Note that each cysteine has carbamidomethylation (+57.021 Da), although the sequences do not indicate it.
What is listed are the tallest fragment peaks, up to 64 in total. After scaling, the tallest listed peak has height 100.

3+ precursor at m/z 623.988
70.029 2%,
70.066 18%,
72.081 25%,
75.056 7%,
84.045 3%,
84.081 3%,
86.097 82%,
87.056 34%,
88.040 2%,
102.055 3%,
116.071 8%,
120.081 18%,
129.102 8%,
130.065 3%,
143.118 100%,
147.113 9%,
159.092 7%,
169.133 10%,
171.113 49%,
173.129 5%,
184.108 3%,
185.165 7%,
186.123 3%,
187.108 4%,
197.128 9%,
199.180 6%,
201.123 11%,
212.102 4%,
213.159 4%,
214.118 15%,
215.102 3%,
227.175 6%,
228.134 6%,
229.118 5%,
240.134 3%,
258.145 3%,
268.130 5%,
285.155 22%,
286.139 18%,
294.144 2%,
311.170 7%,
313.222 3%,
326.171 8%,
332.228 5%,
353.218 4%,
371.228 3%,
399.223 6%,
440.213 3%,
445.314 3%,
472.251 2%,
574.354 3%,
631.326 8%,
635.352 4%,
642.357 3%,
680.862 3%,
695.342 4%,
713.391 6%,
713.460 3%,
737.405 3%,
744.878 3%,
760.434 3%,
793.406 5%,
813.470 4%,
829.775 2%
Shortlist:
* GINPVEGWDAAWELGKK, probability 0.99
Calculated mass: 1868.9421 Da | Cleavages seen: 9 of 16 | Source protein: Maintenance of telomere capping protein 1 (CNAG_06673, J9VNZ4) | Position in protein: 298-314 | Organism: Cryptococcus neoformans | Precursor neutral mass: 1868.942 Da
Annotated peaks:
Imm-P 70.07
Imm-V 72.08
Imm-E-18 84.05
Imm-K-17 84.08
Imm-L/I 86.10
Imm-N 87.06
Imm-D 88.04
Imm-E 102.06
y1-18 129.10
a2 143.12
y1 147.11
Imm-W 159.09
int(PV-28) 169.13
b2 171.11
int(NP-28) 184.11
int(GK) 186.12
int(PV) 197.13
int(VE-28) 201.12
int(NP) 212.10
int(IN) 228.13
int(VE) 229.12
b3-17 268.13
b3 285.16
int(VEG) 286.14
int(NPV) 311.17
int(PVE) 326.17
y3 332.23
int(NPVE) 440.21
y4 445.31
y5 574.35
y12^2 695.34
y13^2 744.88
y6 760.43
y14^2 793.41

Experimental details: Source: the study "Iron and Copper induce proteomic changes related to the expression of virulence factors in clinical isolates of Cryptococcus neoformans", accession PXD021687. The origin of the sample is Cryptococcus neoformans VNI. The protein sample was treated with trypsin for digestion. The experiment used Q Exactive HF as its mass spectrometer.